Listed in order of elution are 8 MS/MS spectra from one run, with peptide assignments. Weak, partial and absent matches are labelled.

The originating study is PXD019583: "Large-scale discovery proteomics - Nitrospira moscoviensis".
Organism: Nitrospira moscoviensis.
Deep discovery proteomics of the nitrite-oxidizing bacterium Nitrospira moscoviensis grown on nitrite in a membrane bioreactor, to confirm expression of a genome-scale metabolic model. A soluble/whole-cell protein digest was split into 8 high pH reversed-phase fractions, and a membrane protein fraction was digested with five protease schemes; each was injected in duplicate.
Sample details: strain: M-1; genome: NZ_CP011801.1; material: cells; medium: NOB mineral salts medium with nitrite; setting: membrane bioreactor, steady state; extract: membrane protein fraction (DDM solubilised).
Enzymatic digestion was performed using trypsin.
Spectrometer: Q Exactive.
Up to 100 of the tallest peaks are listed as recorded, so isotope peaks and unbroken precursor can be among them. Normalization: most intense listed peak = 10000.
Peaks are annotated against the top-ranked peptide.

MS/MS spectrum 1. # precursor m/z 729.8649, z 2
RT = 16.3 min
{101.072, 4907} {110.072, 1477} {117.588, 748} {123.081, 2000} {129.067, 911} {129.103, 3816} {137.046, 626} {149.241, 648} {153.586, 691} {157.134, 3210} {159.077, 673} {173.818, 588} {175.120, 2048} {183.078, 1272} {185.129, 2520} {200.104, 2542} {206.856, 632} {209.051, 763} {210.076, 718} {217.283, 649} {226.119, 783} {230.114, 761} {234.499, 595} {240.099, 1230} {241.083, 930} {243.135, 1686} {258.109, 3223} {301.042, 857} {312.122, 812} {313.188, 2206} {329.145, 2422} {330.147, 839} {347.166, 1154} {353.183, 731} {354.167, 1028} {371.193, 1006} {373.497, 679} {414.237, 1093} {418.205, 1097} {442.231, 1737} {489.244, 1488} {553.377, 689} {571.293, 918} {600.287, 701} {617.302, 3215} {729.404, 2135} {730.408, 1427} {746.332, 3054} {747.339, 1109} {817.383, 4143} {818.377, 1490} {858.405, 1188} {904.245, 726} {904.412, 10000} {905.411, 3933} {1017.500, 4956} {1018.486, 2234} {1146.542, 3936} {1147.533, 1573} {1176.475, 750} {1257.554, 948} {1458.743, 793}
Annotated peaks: 175.120 (y1); 347.166 (y3); 418.205 (y4); 489.244 (y5); 617.302 (y6); 817.383 (y8); 904.412 (y9); 1017.500 (y10); 1146.542 (y11); 185.129 (b2); 313.188 (b3); 442.231 (b4); 157.134 (a2); 414.237 (a4); 129.067 (AG internal); 159.077 (SA internal); 200.104 (AQ internal); 230.114 (QE-CO internal); 240.099 (QE-H2O internal); 243.135 (EL internal); 258.109 (QE internal); 329.145 (AQE internal); 353.183 (QEL-H2O internal); 371.193 (QEL internal); 101.072 (Imm-Q); 330.147 (AQE internal iso1); 905.411 (y9 iso1)
Call: LAQELSAEQAAGS[Formyl]R
Chance of being right: 0.85

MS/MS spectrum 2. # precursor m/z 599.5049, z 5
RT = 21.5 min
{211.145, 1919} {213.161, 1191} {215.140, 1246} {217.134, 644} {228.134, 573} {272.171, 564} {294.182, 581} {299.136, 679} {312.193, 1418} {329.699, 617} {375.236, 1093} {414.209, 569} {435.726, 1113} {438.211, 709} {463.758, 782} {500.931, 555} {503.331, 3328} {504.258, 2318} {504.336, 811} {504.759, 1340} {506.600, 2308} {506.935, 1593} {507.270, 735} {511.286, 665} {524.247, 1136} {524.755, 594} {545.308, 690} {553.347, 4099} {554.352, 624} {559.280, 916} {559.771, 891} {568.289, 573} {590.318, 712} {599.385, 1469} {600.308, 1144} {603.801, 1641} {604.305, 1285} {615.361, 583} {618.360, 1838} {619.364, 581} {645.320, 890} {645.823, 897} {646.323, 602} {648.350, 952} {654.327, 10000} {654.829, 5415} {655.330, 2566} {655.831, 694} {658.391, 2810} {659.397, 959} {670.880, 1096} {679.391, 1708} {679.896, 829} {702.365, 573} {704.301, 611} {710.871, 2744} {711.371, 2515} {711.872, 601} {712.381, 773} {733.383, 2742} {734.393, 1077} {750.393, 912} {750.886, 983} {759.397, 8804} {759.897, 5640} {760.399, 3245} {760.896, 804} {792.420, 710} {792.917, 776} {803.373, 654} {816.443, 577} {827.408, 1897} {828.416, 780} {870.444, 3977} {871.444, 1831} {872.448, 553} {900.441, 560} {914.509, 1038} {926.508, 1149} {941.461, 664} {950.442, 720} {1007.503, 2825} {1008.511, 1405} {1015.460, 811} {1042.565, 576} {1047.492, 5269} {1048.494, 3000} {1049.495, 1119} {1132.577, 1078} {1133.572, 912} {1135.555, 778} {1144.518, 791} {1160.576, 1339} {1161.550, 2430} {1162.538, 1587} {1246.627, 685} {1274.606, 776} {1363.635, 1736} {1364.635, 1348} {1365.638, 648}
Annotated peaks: 375.236 (y3); 503.331 (y4); 618.360 (y5); 733.383 (y6); 870.444 (y7); 435.726 (y7(2+)); 1007.503 (y8); 504.258 (y8(2+)); 1135.555 (y9); 568.289 (y9(2+)); 603.801 (y10(2+)); 654.327 (y11(2+)); 710.871 (y12(2+)); 759.397 (y13(2+)); 506.600 (y13(3+)); 816.443 (b7); 1363.635 (b12); 559.280 (y9-H2O(2+)); 559.771 (y9-NH3(2+)); 645.320 (y11-H2O(2+)); 702.365 (y12-NH3(2+)); 750.393 (y13-H2O(2+)); 750.886 (y13-NH3(2+)); 299.136 (b3-H2O); 211.145 (IP internal); 215.140 (IT internal); 294.182 (PIT-H2O internal); 312.193 (PIT internal); 438.211 (TAQH internal); 511.286 (PITAQ internal); 648.350 (PITAQH internal); 712.381 (PFVRPD internal); 504.336 (y4 iso1); 504.759 (y8(2+) iso1); 506.935 (y13(3+) iso1); 507.270 (y13(3+) iso2); 604.305 (y10(2+) iso1); 619.364 (y5 iso1); 645.823 (y11-H2O(2+) iso1); 646.323 (y11-H2O(2+) iso2); 654.829 (y11(2+) iso1); 655.330 (y11(2+) iso2); 655.831 (y11(2+) iso3); 711.371 (y12(2+) iso1); 711.872 (y12(2+) iso2); 734.393 (y6 iso1); 759.897 (y13(2+) iso1); 760.399 (y13(2+) iso2); 760.896 (y13(2+) iso3); 871.444 (y7 iso1); 872.448 (y7 iso2); 1008.511 (y8 iso1); 1364.635 (b12 iso1); 1365.638 (b12 iso2)
Call: TTNPFVRPDDYGIPITAQHHDDKTVR
Chance of being right: 0.99

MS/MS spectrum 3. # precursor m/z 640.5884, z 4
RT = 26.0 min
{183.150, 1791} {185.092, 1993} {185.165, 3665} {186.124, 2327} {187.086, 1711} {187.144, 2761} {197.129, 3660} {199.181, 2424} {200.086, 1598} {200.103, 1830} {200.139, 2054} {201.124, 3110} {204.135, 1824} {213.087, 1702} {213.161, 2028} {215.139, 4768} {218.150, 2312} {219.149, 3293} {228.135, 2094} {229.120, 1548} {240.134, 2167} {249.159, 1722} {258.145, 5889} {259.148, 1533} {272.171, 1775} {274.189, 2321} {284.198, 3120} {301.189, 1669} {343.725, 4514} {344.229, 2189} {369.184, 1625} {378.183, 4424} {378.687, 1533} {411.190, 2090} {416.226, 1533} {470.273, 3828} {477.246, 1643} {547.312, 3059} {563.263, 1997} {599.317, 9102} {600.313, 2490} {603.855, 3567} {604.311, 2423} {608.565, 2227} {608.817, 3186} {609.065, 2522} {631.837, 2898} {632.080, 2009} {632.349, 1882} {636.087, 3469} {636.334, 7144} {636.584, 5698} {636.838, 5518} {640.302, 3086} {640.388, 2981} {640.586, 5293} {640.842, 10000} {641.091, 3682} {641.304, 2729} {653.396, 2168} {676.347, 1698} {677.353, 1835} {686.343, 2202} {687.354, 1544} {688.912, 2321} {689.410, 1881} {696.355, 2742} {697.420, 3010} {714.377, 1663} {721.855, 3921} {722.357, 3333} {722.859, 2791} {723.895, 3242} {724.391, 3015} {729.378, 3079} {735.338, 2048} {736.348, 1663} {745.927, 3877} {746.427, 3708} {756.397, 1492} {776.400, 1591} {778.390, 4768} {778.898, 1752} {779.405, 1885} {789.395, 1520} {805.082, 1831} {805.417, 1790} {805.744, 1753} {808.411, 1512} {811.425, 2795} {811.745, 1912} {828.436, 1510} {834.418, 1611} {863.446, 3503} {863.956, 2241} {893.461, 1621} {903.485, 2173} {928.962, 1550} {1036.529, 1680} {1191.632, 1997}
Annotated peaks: 378.183 (y7(2+)); 470.273 (b4); 599.317 (b5); 547.312 (b9(2+)); 603.855 (b10(2+)); 653.396 (b11(2+)); 688.912 (b12(2+)); 745.927 (b13(2+)); 805.082 (b23(3+)); 369.184 (y7-H2O(2+)); 789.395 (y16-NH3(2+)); 1036.529 (y20-H2O(2+)); 636.087 (precursor-H2O(4+)); 636.334 (precursor-NH3(4+)); 640.586 (precursor(4+)); 284.198 (IVA internal); 378.687 (y7(2+) iso1); 636.584 (precursor-NH3(4+) iso1); 636.838 (precursor-NH3(4+) iso2); 640.842 (precursor(4+) iso1); 641.091 (precursor(4+) iso2); 689.410 (b12(2+) iso1); 746.427 (b13(2+) iso1); 805.417 (b23(3+) iso1); 805.744 (b23(3+) iso2)
Call: RALEEPIRQIVANAGGEGSVVVEK and a calcium ion in place of two protons (+37.947 Da), position not fixed by the fragments
Chance of being right: 0.40

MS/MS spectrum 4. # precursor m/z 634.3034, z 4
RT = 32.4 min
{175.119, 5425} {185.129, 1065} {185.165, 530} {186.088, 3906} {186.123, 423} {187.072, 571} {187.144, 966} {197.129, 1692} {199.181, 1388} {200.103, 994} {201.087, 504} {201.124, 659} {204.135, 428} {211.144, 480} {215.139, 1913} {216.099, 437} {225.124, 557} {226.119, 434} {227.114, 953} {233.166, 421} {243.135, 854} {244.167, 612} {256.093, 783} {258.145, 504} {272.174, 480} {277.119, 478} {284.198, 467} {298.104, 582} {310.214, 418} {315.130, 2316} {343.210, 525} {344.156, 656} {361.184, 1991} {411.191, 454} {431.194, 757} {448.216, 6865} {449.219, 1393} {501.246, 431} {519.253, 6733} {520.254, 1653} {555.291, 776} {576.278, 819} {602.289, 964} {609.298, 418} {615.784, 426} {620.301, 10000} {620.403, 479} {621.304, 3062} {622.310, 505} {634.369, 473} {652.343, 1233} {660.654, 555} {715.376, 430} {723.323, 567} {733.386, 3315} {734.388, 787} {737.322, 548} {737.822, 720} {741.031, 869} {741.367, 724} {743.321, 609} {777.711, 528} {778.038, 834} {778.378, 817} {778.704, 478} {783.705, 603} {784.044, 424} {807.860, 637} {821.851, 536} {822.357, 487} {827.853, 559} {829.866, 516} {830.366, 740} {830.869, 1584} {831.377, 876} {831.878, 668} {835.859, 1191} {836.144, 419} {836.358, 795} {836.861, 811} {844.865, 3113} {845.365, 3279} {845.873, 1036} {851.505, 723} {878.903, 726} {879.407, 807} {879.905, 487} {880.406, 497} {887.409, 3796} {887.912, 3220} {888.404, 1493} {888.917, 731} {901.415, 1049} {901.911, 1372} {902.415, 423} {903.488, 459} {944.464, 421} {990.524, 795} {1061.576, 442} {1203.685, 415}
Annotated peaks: 175.119 (y1); 361.184 (y3); 448.216 (y4); 519.253 (y5); 620.301 (y6); 733.386 (y7); 903.488 (y9); 990.524 (y10); 783.705 (y23(3+)); 186.088 (b2); 315.130 (b3); 737.322 (b14(2+)); 844.865 (b17(2+)); 901.415 (b18(2+)); 344.156 (y3-NH3); 431.194 (y4-NH3); 216.099 (y4-NH3(2+)); 501.246 (y5-H2O); 602.289 (y6-H2O); 715.376 (y7-H2O); 298.104 (b3-NH3); 411.191 (b4-NH3); 835.859 (b17-H2O(2+)); 185.129 (LA internal); 187.072 (GE internal); 187.144 (LT-CO internal); 197.129 (LT-H2O internal); 200.103 (AQ internal); 201.087 (AE internal); 215.139 (LT internal); 225.124 (EL-H2O internal); 243.135 (EL internal); 258.145 (SGL internal); 284.198 (GLL internal); 449.219 (y4 iso1); 520.254 (y5 iso1); 621.304 (y6 iso1); 622.310 (y6 iso2); 734.388 (y7 iso1); 737.822 (b14(2+) iso1); 784.044 (y23(3+) iso1); 836.358 (b17-H2O(2+) iso1); 836.861 (b17-H2O(2+) iso2); 845.365 (b17(2+) iso1); 845.873 (b17(2+) iso2); 901.911 (b18(2+) iso1); 902.415 (b18(2+) iso2)
Call: NAELEAQLAAAHSEASGLLTASGER with a calcium ion in place of two protons (+37.947 Da) (unlocalised)
Chance of being right: 0.90

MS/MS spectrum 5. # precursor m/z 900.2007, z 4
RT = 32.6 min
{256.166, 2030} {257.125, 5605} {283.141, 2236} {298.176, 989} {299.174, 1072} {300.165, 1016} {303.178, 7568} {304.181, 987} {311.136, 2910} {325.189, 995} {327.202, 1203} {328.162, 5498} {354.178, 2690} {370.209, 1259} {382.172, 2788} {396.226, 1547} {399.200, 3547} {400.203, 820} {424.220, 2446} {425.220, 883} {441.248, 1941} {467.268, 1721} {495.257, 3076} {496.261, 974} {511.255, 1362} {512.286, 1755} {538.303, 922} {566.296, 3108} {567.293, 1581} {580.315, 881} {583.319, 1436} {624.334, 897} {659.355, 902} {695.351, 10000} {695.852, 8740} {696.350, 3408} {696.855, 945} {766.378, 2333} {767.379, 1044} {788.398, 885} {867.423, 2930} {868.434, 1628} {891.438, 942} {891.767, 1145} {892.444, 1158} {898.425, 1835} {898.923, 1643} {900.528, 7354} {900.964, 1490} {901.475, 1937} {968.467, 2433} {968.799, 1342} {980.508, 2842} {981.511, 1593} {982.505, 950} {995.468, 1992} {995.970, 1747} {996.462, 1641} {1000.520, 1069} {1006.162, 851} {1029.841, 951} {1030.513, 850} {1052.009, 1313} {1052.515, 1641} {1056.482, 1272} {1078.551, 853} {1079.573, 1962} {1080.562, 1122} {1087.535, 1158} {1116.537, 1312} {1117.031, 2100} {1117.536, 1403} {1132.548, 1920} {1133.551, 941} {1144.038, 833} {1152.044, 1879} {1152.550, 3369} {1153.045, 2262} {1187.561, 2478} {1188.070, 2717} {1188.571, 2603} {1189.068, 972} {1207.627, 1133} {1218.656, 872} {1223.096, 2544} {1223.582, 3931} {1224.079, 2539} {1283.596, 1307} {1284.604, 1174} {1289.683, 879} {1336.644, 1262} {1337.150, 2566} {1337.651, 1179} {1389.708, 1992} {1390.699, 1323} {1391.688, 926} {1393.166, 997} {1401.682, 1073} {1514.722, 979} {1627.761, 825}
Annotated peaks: 303.178 (y3); 1132.548 (y11); 1389.708 (y13); 695.351 (y13(2+)); 788.398 (y15(2+)); 898.425 (y17(2+)); 995.468 (y18(2+)); 1052.009 (y19(2+)); 1116.537 (y20(2+)); 1152.044 (y21(2+)); 1187.561 (y22(2+)); 1223.096 (y23(2+)); 1336.644 (y26(2+)); 891.438 (y26(3+)); 257.125 (b3); 328.162 (b4); 399.200 (b5); 512.286 (b6); 583.319 (b7); 311.136 (b4-NH3); 382.172 (b5-NH3); 495.257 (b6-NH3); 566.296 (b7-NH3); 1207.627 (b14-NH3); 300.165 (a4); 256.166 (AAL internal); 299.174 (GGLA internal); 327.202 (AALA internal); 370.209 (NAAL internal); 304.181 (y3 iso1); 400.203 (b5 iso1); 496.261 (b6-NH3 iso1); 695.852 (y13(2+) iso1); 696.350 (y13(2+) iso2); 696.855 (y13(2+) iso3); 891.767 (y26(3+) iso1); 898.923 (y17(2+) iso1); 995.970 (y18(2+) iso1); 1052.515 (y19(2+) iso1); 1117.031 (y20(2+) iso1); 1117.536 (y20(2+) iso2); 1133.551 (y11 iso1); 1152.550 (y21(2+) iso1); 1153.045 (y21(2+) iso2); 1188.070 (y22(2+) iso1); 1188.571 (y22(2+) iso2); 1189.068 (y22(2+) iso3); 1337.150 (y26(2+) iso1); 1337.651 (y26(2+) iso2)
Call: AANAALALTEGGLAAAEIH[Carbamidomethyl]GYADTRPVMANTTDAGR
Chance of being right: 0.65
Other candidates: AANAALALTEGGLAAAEIHGYAD[Carbamidomethyl]TRPVMANTTDAGR, probability 0.05
Localization is not certain.

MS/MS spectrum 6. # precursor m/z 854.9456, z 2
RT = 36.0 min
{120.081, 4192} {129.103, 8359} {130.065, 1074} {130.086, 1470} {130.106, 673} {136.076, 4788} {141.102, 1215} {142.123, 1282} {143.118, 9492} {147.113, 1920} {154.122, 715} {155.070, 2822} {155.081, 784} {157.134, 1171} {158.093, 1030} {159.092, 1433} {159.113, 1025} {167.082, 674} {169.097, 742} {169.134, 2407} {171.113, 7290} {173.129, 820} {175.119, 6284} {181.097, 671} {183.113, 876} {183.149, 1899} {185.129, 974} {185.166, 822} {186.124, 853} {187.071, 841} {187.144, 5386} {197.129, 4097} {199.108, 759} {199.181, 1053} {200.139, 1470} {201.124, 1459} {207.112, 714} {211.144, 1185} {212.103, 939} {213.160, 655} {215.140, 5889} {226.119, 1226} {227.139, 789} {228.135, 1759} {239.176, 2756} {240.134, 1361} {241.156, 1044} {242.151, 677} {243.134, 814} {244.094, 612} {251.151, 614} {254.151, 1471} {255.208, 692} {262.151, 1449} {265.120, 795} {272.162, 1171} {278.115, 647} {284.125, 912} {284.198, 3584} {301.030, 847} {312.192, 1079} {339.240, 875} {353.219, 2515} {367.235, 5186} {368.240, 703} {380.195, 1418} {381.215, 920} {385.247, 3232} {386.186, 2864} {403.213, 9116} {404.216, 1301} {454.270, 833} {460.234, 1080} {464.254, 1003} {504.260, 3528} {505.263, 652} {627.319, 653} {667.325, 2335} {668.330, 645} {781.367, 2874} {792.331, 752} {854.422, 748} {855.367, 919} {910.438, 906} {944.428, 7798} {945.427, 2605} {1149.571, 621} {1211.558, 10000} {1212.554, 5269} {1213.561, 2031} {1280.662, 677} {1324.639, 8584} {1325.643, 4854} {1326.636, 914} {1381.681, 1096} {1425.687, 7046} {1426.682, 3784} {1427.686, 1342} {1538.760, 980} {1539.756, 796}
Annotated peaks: 175.119 (y1); 403.213 (y3); 504.260 (y4); 667.325 (y5); 781.367 (y6); 944.428 (y7); 1211.558 (y10); 1324.639 (y11); 1425.687 (y12); 1538.760 (y13); 171.113 (b2); 284.198 (b3); 385.247 (b4); 158.093 (y1-NH3); 386.186 (y3-NH3); 367.235 (b4-H2O); 143.118 (a2); 181.097 (TP-H2O internal); 187.144 (LT-CO internal); 197.129 (LT-H2O internal); 199.108 (TP internal); 215.140 (LT internal); 265.120 (YT internal); 278.115 (YN internal); 381.215 (IN[Ammonia-loss]GI internal); 136.076 (Imm-Y); 368.240 (b4-H2O iso1); 404.216 (y3 iso1); 505.263 (y4 iso1); 668.330 (y5 iso1); 945.427 (y7 iso1); 1212.554 (y10 iso1); 1213.561 (y10 iso2); 1325.643 (y11 iso1); 1326.636 (y11 iso2); 1426.682 (y12 iso1); 1427.686 (y12 iso2); 1539.756 (y13 iso1)
Call: GLLTIN[Ammonia-loss]GIYNYTPMR
Chance of being right: 0.70

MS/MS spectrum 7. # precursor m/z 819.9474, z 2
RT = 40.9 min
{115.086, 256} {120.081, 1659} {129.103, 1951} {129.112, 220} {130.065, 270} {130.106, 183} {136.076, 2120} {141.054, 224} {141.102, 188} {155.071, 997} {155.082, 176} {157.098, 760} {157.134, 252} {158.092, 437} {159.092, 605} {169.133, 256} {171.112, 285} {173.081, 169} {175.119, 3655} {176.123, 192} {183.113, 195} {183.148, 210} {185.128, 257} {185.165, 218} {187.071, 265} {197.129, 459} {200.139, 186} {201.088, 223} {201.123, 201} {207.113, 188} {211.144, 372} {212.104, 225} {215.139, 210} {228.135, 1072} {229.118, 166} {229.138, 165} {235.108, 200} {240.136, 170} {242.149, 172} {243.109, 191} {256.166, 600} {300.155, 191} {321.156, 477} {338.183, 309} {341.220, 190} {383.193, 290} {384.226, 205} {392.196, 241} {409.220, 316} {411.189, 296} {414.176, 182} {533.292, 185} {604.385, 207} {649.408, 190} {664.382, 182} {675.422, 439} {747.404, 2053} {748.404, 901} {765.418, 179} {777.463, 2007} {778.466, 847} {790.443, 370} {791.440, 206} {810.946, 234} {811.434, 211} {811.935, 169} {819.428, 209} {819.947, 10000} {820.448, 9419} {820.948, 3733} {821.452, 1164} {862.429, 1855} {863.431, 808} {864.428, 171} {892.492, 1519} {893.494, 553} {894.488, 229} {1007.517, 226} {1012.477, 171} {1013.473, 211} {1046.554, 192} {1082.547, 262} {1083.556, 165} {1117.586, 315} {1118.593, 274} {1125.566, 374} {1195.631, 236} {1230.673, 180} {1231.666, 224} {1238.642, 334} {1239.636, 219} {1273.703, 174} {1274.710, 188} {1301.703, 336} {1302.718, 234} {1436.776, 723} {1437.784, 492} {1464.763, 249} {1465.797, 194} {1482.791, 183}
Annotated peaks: -
Call: not identified

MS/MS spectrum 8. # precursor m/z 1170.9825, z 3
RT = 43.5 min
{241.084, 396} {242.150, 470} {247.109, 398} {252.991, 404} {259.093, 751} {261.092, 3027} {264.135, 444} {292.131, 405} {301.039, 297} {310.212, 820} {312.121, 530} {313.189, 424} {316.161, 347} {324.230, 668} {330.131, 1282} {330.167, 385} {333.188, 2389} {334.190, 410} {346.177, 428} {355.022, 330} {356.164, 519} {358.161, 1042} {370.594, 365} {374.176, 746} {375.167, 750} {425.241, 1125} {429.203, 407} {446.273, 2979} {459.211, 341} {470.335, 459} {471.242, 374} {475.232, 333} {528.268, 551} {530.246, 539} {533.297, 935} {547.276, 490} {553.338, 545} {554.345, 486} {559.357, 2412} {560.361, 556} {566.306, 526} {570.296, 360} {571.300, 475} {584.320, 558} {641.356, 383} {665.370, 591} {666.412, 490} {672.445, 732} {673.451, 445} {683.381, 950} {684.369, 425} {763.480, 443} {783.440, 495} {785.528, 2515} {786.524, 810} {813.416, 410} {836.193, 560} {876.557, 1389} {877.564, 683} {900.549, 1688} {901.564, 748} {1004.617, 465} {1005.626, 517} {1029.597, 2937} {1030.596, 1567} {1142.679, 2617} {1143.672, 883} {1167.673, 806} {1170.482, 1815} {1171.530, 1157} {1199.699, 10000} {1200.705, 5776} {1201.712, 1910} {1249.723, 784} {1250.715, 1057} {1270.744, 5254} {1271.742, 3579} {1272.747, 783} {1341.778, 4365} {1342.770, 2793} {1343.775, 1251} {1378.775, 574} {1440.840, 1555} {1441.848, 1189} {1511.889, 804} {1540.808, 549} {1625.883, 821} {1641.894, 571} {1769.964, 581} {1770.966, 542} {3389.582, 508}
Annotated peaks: 333.188 (y3); 446.273 (y4); 559.357 (y5); 672.445 (y6); 785.528 (y7); 900.549 (y8); 1029.597 (y9); 1142.679 (y10); 1199.699 (y11); 1270.744 (y12); 1341.778 (y13); 1440.840 (y14); 1511.889 (y15); 1769.964 (y17); 261.092 (b2); 374.176 (b3); 683.381 (b6); 1249.723 (b11); 1641.894 (b14); 316.161 (y3-NH3); 356.164 (b3-H2O); 566.306 (b5-H2O); 665.370 (b6-H2O); 346.177 (a3); 241.084 (EE-H2O internal); 242.150 (IQ internal); 259.093 (EE internal); 264.135 (QY-CO internal); 292.131 (QY internal); 310.212 (PLV internal); 312.121 (EEA-H2O internal); 313.189 (AVAA internal); 324.230 (LPL internal); 330.131 (EEA internal); 330.167 (TVE internal); 358.161 (VEE internal); 425.241 (PLVD internal); 459.211 (TVEE internal); 471.242 (IEDI internal); 553.338 (PLVDK internal); 334.190 (y3 iso1); 554.345 (PLVDK internal iso1); 560.361 (y5 iso1); 673.451 (y6 iso1); 786.524 (y7 iso1); 1030.596 (y9 iso1); 1200.705 (y11 iso1); 1201.712 (y11 iso2); 1271.742 (y12 iso1); 1272.747 (y12 iso2); 1441.848 (y14 iso1); 1770.966 (y17 iso1)
Call: EMLPLVDKPLIQYTVEEAVAAGIEDIIIITGR at M+1
Chance of being right: 0.98